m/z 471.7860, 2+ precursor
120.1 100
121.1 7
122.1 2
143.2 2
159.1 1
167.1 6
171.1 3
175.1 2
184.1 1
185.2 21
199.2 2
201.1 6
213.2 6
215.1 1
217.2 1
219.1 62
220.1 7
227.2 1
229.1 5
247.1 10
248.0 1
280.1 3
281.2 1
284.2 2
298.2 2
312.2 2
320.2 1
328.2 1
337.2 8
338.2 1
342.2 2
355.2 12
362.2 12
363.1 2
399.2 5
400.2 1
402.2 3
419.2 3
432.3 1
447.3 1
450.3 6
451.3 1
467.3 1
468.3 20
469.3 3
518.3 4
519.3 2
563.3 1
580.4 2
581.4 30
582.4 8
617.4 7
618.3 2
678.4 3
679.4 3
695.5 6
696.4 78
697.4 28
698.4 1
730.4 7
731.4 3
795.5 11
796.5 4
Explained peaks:
185.2 → y1 +R[+10.0083]
355.2 → y3 +GL
468.3 → y4 +L
581.4 → y5 +I
696.4 → y6 +D
795.5 → y7 +V
247.1 → b2 +FV
362.2 → b3 +D
167.1 → y1-18
280.1 → y2-18
337.2 → y3-18
450.3 → y4-18
678.4 → y6-18
229.1 → b2-18
219.1 → a2
617.4 → a6
730.4 → a7
363.1 → b3 isotope
469.3 → y4 isotope
582.4 → y5 isotope
697.4 → y6 isotope
796.5 → y7 isotope
Peptide candidates:
* FVDILGLR[+10.0083] (99%)
PTMs: a heavy SILAC label on R8
Formula: C38[13C]6H73N7[15N]4O11
Theoretical neutral mass: 941.5574 Da
Precursor mass error: +0.1 ppm
Intensity explained: 64%
Bond coverage: 6 of 7
Protein: Beta-catenin-like protein 1 (CTNNBL1, Q8WYA6)
Position in protein: 373-380
Organism: Homo sapiens
Observed mass: 941.557 Da
Order not fixed by the main ion series: G6-L7

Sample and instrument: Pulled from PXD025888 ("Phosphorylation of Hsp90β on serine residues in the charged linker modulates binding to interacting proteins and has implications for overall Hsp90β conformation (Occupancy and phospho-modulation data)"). Species of origin: Homo sapiens. Acquisition was done on Orbitrap Fusion. Fragment masses are of low resolution, good to about 0.5 m/z.